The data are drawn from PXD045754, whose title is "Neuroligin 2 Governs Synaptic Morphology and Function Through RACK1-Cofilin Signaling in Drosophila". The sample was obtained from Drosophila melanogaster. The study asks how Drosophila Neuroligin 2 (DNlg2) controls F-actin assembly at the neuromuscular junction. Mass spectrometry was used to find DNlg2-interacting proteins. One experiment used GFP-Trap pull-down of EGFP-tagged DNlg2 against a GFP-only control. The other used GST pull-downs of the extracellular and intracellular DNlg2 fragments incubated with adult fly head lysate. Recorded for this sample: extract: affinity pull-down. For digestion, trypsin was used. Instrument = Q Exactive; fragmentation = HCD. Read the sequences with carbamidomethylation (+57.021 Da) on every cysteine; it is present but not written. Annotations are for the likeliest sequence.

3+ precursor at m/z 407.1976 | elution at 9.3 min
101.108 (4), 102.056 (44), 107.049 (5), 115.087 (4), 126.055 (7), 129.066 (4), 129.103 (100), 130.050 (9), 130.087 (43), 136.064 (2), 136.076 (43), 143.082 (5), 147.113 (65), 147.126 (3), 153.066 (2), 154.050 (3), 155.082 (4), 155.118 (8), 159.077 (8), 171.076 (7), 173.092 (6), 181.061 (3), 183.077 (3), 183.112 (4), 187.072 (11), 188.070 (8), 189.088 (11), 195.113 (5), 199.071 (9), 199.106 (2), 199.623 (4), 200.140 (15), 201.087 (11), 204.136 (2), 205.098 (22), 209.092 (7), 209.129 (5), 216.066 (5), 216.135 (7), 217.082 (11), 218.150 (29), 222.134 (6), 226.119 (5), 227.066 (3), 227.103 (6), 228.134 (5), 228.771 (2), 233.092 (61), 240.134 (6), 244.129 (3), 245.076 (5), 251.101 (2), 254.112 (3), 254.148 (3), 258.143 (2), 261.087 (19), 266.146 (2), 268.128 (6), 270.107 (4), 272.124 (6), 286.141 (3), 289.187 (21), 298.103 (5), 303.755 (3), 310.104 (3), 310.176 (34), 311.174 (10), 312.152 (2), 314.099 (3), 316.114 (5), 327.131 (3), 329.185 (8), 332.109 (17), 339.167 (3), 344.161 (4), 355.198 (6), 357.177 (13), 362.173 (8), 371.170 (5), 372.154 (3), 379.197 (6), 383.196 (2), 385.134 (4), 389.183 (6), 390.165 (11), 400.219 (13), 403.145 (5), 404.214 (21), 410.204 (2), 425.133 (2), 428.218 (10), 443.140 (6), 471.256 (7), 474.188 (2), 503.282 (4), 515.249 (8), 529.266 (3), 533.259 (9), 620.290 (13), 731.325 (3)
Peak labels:
imm(K): 101.108
imm(E): 102.056
y1-H2O: 129.103
y1-NH3: 130.087
y1: 147.113
b2-NH3: 183.112
b2: 200.140
y2: 218.150
internal EAA-H2O: 254.112
internal EAA: 272.124
y3: 289.187
internal EDA-H2O: 298.103
b3-H2O: 311.174
b3-NH3: 312.152
internal SED-H2O: 314.099
internal EDA: 316.114
b3: 329.185
internal SED: 332.109
b4-NH3: 383.196
b4: 400.219
internal SEDA: 403.145
y4: 404.214
b5: 471.256
y5-H2O: 515.249
y5: 533.259
y6: 620.290
y7-H2O: 731.325
ID: AKEAAESEDAAK
Confidence: almost certain, 99%
Mods: none
Molecular formula: C49H82N14O22
Precursor mass error: -1.5 ppm
Explained intensity: 47%
Bond coverage: 10 of 11
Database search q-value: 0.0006
From protein: Large ribosomal subunit protein eL13 (RpL13, P41126)
Protein positions: 199-210
Species: Drosophila melanogaster
Precursor neutral mass: 1218.571 Da
Stretches of unproven order: A1-K2